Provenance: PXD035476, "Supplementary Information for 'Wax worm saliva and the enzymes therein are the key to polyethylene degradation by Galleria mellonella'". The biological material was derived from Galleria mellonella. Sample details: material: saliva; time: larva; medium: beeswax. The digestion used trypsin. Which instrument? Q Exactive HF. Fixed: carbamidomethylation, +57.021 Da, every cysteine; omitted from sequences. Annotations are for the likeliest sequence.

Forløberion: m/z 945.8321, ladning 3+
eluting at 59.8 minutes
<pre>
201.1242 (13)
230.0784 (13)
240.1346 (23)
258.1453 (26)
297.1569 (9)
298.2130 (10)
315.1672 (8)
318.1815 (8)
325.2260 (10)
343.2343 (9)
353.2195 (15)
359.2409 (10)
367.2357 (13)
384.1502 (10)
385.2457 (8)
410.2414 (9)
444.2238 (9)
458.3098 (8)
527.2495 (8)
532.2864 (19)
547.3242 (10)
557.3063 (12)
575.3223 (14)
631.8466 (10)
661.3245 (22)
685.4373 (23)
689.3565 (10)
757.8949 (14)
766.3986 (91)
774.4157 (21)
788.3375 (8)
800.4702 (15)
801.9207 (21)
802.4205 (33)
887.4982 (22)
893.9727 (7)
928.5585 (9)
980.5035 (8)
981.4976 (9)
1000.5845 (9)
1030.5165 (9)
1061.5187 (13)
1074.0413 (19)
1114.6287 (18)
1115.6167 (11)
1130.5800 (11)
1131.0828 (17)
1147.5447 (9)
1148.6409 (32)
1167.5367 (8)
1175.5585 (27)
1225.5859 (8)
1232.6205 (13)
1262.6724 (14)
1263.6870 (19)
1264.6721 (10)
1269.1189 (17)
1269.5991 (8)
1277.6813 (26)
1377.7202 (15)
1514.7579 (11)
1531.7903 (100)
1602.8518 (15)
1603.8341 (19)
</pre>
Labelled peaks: 359.2409 y3, 458.3098 y4, 685.4373 y6, 800.4702 y7, 928.5585 y8, 1148.6409 y10, 1263.6870 y11, 1377.7202 y12, 689.3565 y12++, 1531.7903 y14, 766.3986 y14++, 1602.8518 y15, 801.9207 y15++, 893.9727 y17++, 1030.5165 y20++, 1074.0413 y21++, 1130.5800 y22++, 1232.6205 y24++, 258.1453 b3, 575.3223 b6, 1514.7579 y14-NH3, 757.8949 y14-NH3++, 240.1346 b3-H2O, 353.2195 b4-H2O, 410.2414 b5-H2O, 557.3063 b6-H2O, 547.3242 a6, 201.1242 internal-SL, 230.0784 internal-NN(deam), 315.1672 internal-GSLG, 318.1815 internal-LGF, 384.1502 internal-PGNN(deam), 802.4205 y15++ 13C, 1131.0828 y22++ 13C
First choice: LGSLGFLSTGDALAPGNN(deam)GYKDQVVALR at M+1 (prob. 0.50) / LGSLGFLSTGDALAPGN(deam)NGYKDQVVALR at M+1 (prob. 0.40)
From protein: Carboxylic ester hydrolase (LOC113509382, A0ABM3MDG1) | Position in protein: 214-241 | Observed mass: 2834.474 Da (M+1 peak)